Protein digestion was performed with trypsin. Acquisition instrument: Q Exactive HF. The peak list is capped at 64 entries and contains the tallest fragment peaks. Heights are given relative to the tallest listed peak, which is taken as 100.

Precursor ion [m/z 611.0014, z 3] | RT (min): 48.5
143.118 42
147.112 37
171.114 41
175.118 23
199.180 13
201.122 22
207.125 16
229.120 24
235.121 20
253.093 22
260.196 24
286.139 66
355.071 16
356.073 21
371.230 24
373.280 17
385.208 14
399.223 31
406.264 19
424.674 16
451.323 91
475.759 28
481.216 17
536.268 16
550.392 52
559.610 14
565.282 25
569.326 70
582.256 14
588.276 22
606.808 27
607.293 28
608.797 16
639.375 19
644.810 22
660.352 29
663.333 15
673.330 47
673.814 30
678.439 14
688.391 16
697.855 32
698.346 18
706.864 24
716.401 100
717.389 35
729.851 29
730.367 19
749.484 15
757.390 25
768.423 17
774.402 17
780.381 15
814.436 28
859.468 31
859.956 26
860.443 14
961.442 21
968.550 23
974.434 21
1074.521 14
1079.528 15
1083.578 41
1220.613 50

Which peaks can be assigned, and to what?
147.11 y1 | 260.20 y2 | 373.28 y3 | 639.38 y5 | 768.42 y6 | 968.55 y8 | 1083.58 y9 | 1220.61 y10 | 660.35 y11^2 | 774.40 y13^2 | 859.47 y15^2 | 171.11 b2 | 399.22 b4 | 729.85 b13^2 | 143.12 a2 | 371.23 a4 | 286.14 GID internal

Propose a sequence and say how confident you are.
IGIDLVHDTVEHELIK (very strong)